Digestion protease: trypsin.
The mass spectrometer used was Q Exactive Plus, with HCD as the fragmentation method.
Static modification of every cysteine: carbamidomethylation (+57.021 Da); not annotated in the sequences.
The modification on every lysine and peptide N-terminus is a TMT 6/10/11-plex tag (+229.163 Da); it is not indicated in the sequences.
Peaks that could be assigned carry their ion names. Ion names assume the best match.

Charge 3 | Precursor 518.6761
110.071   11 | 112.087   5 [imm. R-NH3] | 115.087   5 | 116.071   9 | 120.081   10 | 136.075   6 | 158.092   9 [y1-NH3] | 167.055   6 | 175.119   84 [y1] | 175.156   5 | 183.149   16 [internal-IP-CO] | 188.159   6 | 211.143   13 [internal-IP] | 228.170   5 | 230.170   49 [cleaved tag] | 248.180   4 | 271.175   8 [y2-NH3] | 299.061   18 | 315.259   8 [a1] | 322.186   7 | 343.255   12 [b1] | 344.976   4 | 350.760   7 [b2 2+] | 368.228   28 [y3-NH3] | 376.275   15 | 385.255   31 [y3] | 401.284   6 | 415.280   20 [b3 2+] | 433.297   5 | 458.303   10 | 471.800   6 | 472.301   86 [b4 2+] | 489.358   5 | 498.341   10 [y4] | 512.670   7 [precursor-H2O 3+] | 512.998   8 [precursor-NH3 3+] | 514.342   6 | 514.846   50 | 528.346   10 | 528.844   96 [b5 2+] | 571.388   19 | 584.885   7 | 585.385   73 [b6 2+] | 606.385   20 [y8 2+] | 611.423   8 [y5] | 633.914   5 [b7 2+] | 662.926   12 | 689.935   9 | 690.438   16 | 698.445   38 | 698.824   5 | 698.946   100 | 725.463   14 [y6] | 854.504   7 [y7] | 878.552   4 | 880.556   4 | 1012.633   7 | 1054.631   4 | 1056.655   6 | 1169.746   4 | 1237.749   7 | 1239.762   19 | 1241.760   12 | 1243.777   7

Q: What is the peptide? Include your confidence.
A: IKENLIPIR
Chance of being right: 0.99
Alternative assignments: nothing close

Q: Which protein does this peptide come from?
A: ATP-dependent RNA helicase (DDX51, A0A8V1A5D6), residues 199 to 207.

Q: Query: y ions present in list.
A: y1, y3, y4, y5, y6, y7 and y8.

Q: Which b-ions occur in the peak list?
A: b1, b2, b3, b4, b5, b6 and b7.

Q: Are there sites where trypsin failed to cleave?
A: It contains 1, located after K2.